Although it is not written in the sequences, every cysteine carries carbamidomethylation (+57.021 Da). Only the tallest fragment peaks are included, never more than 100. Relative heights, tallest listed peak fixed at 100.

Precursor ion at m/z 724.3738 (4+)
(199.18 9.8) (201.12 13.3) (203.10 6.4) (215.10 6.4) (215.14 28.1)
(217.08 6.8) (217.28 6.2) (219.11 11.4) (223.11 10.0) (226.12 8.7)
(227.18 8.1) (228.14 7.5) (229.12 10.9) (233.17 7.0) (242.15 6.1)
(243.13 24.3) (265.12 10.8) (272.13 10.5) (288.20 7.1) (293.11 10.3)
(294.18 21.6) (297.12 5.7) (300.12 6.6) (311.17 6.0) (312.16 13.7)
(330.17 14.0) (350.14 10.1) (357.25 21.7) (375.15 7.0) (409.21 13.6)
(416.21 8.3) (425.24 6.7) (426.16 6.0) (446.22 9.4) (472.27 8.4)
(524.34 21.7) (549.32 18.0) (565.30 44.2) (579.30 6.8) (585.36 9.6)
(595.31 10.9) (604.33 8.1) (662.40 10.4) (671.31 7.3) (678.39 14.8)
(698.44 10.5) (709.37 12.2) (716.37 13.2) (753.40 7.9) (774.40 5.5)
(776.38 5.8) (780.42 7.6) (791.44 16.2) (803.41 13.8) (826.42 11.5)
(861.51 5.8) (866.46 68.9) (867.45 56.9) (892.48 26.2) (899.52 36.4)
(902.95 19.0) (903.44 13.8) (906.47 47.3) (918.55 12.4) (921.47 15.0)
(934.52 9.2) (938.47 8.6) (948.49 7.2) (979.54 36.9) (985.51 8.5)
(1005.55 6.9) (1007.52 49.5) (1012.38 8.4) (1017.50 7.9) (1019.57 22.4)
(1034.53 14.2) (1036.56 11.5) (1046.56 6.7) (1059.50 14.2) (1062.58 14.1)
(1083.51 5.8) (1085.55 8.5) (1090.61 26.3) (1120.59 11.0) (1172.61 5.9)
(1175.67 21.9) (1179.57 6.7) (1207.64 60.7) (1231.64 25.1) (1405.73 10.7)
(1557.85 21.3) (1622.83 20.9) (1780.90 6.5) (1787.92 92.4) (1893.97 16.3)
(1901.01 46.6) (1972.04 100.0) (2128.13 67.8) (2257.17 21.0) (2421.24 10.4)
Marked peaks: 357.25 -> y3+; 472.27 -> y4+; 585.36 -> y5+; 698.44 -> y6+; 861.51 -> y7+; 1019.57 -> y9+; 1090.61 -> y10+; 1179.57 -> b11+; 1405.73 -> b13+; 803.41 -> b15++; 867.45 -> b16++; 902.95 -> b17++; 938.47 -> b18++; 1017.50 -> b20++
Match: SDTMRP(+15.99)GPALHLLEAQAATGYIIDPIK
Estimated confidence: uncertain, 60%
Next best: SDTM(+15.99)RPGPALHLLEAQAATGYIIDPIK - outside chance, 25%
Source protein: Plectin isoform X1 (plecb, A0A8M9PDC8)
Residues: 4434-4460
Organism: Danio rerio

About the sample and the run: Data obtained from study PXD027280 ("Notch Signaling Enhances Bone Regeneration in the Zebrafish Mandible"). The specimen is from Danio rerio. Digest: trypsin. The mass spectrometer used for acquisition was Q Exactive HF. These are deconvoluted peaks, so an ion of higher charge, the precursor included, can appear at its 1+ m/z.